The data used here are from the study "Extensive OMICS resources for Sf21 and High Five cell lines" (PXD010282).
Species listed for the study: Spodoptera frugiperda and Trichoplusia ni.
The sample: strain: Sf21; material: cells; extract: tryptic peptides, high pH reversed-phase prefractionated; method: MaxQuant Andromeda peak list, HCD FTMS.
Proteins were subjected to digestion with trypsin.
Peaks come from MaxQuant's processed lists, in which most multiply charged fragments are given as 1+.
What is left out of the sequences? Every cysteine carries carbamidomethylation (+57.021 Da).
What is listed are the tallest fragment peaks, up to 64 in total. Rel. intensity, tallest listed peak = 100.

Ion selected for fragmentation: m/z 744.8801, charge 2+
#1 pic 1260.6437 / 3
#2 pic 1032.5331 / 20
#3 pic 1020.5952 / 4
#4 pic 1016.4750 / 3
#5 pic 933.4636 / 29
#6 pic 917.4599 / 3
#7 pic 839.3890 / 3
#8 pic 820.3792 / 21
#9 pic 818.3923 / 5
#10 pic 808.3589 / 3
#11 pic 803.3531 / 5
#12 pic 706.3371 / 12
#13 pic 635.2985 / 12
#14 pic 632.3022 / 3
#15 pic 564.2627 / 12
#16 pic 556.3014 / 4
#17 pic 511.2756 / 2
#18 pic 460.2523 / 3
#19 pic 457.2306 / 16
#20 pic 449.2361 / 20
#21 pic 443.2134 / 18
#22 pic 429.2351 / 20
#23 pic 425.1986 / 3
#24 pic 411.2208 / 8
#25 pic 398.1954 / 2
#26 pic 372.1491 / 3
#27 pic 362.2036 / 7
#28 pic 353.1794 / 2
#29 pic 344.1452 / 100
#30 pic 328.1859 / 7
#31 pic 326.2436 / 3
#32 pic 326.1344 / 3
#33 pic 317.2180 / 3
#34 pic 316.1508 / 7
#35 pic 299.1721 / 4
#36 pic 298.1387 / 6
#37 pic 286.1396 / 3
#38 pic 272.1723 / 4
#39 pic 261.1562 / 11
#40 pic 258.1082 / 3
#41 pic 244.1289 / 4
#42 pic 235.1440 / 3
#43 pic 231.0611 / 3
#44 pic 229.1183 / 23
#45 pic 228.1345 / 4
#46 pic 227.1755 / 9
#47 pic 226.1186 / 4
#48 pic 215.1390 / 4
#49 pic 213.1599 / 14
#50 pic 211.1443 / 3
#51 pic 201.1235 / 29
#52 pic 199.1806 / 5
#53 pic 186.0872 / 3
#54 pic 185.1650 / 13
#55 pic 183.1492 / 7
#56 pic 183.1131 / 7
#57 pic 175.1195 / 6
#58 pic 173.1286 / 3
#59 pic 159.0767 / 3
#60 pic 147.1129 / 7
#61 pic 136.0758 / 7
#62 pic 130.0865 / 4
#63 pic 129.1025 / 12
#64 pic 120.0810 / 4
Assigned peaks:
147.1129 y1 +K
261.1562 y2 +N
362.2036 y3 +T
449.2361 y4 +S
564.2627 y5 +D
635.2985 y6 +A
706.3371 y7 +A
820.3792 y8 +N
933.4636 y9 +L
1032.5331 y10 +V
1260.6437 y12 +DI
229.1183 b2 +ID
344.1452 b3 +D
457.2306 b4 +I
556.3014 b5 +V
129.1025 y1-H2O
130.0865 y1-NH3
244.1289 y2-NH3
803.3531 y8-NH3
326.1344 b3-H2O
201.1235 a2
316.1508 a3
429.2351 a4
185.1650 int IV-CO
186.0872 int NA
213.1599 int IV
228.1345 int LN
231.0611 int DD
258.1082 int AAD
299.1721 int LNA
326.2436 int IVL
328.1859 int DIV
372.1491 int NAAD
443.2134 int DDIV
What it could be:
* IDDIVLNAADSTNK - 99%
Modifications: none
Chemical formula: C62H105N17O25
Error: -0.7 ppm
Cleavages seen: 12 of 13
Residues the ladder does not order: I1-D2